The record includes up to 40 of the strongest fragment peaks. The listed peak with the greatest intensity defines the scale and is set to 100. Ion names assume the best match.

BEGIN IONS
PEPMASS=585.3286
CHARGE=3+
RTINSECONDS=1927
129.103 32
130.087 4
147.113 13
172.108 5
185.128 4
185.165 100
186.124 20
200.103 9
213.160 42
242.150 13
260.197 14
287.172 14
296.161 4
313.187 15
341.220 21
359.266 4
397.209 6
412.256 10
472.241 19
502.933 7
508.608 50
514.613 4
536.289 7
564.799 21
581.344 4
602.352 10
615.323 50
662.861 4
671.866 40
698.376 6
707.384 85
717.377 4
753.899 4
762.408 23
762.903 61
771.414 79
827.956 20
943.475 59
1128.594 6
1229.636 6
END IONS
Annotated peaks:
  147.113 y1
  260.197 y2
  359.266 y3
  602.352 y5
  717.377 y6
  943.475 y8
  472.241 y8++
  536.289 y9++
  1128.594 y10
  564.799 y10++
  1229.636 y11
  615.323 y11++
  671.866 y12++
  707.384 y13++
  771.414 y14++
  514.613 y14+++
  827.956 y15++
  213.160 b2
  341.220 b3
  412.256 b4
  129.103 y1-H2O
  130.087 y1-NH3
  662.861 y12-H2O++
  698.376 y13-H2O++
  762.408 y14-H2O++
  762.903 y14-NH3++
  185.165 a2
  172.108 int. QA-CO
  185.128 int. AL
  186.124 int. GK
  200.103 int. QA
  242.150 int. LQ
  287.172 int. TGK
  313.187 int. LQA
Peptide matches:
- VLQALTGKPEDNEVLK, 99%
Mods: none; Molecular formula: C77H132N20O26; Calculated monoisotopic mass: 1752.9622 Da; Precursor mass error: +1.0 ppm; Explained intensity: 92%; Neutral mass: 1752.964 Da; Order not fixed by the main ion series: P9-E10, N12-E13

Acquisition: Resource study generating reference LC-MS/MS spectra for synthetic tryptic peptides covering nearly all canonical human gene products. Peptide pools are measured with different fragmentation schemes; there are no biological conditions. Experimental condition: run type: standard. Fragmentation mode: HCD. Sample: chemically synthesised peptides.